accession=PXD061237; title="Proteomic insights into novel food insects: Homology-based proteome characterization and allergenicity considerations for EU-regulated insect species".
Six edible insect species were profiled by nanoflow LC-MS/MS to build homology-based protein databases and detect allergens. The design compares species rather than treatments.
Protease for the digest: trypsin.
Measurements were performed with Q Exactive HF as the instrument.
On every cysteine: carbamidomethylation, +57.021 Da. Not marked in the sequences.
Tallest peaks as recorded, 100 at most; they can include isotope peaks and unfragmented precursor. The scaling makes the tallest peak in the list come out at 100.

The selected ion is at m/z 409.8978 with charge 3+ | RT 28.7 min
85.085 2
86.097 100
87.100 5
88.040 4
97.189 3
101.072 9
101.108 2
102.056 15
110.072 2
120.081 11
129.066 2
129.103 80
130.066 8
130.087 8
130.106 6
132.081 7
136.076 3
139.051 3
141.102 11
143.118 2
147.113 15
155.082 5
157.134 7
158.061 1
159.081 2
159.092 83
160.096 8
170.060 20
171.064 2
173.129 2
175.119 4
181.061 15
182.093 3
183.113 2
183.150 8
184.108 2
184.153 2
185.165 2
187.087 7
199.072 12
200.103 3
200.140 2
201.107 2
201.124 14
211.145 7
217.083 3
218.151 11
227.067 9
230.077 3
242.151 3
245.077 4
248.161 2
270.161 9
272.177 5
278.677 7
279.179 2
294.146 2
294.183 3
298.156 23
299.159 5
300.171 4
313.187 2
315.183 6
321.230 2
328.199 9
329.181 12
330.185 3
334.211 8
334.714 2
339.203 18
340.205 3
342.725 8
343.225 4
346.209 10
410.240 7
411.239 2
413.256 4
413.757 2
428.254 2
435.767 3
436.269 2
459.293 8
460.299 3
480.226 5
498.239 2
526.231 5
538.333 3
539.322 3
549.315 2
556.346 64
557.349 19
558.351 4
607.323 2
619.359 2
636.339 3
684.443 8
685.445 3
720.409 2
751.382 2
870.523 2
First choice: EDLWKPLQAK
Chance of being right: 99%
Other candidates: none found
Modifications: none | Calculated mass: 1226.6659 Da | Precursor mass error: +4.6 ppm | Explained intensity: 75% | Backbone bonds with an ion: 8 of 9 | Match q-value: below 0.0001 | Precursor neutral mass: 1226.672 Da | Order not shown by the fragments: E1-D2
Matched peaks: 86.10 Imm-L/I, 159.09 Imm-W, 129.10 y1-H2O+, 556.35 y5+, 557.35 y5+ isotope, 339.20 int PLQ, 102.06 a1+, 147.11 y1+, 201.12 y2-NH3+, 329.18 y3-NH3+, 218.15 y2+, 346.21 y3+, 227.07 b2-H2O+, 328.20 y3-H2O+, 270.16 y5-NH3++, 101.07 Imm-Q, 130.09 y1-NH3+, 160.10 Imm-W isotope, 459.29 y4+, 183.15 int PL-CO, 342.73 y6++, 684.44 y6+, 334.21 y6-NH3++, 410.24 int PLQA, 278.68 y5++, 211.15 int PL, 130.11 y1-H2O+ isotope, 315.18 int WK, 272.18 int LW-CO, 87.10 Imm-L/I isotope, 526.23 b4-H2O+, 245.08 b2+, 88.04 Imm-D, 343.23 y6++ isotope, 558.35 y5+ 2nd isotope, 300.17 int LW, 435.77 y7++, 340.21 int PLQ isotope, 539.32 y5-NH3+, 217.08 a2+, 460.30 y4+ isotope, 330.19 y3-NH3+ isotope, 685.45 y6+ isotope, 200.10 int QA, 242.15 int LQ, 436.27 y7++ isotope, 334.71 y6-NH3++ isotope, 200.14 y2-H2O+, 751.38 b6-H2O+, 870.52 y7+, 101.11 Imm-K, 279.18 y5++ isotope, 313.19 int LQA, 184.15 int PL-CO isotope